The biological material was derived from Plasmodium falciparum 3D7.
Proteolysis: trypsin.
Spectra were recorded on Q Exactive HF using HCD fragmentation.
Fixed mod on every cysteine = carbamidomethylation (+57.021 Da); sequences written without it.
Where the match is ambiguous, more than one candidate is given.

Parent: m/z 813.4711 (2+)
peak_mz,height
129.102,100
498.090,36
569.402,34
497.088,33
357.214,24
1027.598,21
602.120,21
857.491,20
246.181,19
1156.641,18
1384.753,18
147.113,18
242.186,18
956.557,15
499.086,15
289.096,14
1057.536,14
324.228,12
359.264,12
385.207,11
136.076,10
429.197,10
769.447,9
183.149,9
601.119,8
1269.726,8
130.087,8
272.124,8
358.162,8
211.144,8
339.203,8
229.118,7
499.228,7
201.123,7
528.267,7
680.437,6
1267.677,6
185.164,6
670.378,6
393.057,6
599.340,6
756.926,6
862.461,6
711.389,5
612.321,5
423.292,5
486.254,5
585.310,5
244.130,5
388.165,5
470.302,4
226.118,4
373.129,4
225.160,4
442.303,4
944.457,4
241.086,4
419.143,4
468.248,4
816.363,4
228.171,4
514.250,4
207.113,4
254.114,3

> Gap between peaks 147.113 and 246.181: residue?
A difference of 99.068 is observed; it matches valine (V), residue mass 99.068.

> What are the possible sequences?
LKDLEAVCQPIIVK
Probability correct: 0.99

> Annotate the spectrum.
y1 at 147.113; y2 at 246.181; y3 at 359.264; y5 at 569.402; y7 at 857.491; y8 at 956.557; y9 at 1027.598; y10 at 1156.641; y11 at 1269.726; y12 at 1384.753; y13++ at 756.926; b2 at 242.186; b3 at 357.214; b4 at 470.302; b5 at 599.340; b6 at 670.378; b7 at 769.447; b9 at 1057.536; b11 at 1267.677; y1-H2O at 129.102; y1-NH3 at 130.087; y2-H2O at 228.171; y6-NH3 at 680.437; b2-NH3 at 225.160; b3-H2O at 339.203; a4 at 442.303; int. PI-CO at 183.149; int. DL-CO at 201.123; int. PI at 211.144; int. QP at 226.118; int. DL at 229.118; int. KD at 244.130; int. CQ at 289.096; int. PII at 324.228; int. DLE at 358.162; int. VCQ at 388.165; int. DLEA at 429.197; int. KDLE at 486.254

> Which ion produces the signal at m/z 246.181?
For m/z 246.181, the assignment is y2: the last 2 residues (VK), charge 1+.

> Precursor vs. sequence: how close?
Calculated m/z 813.4684 implies an error of +3.3 ppm.

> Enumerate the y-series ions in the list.
y1, y2, y3, y5, y7, y8, y9, y10, y11, y12 and y13.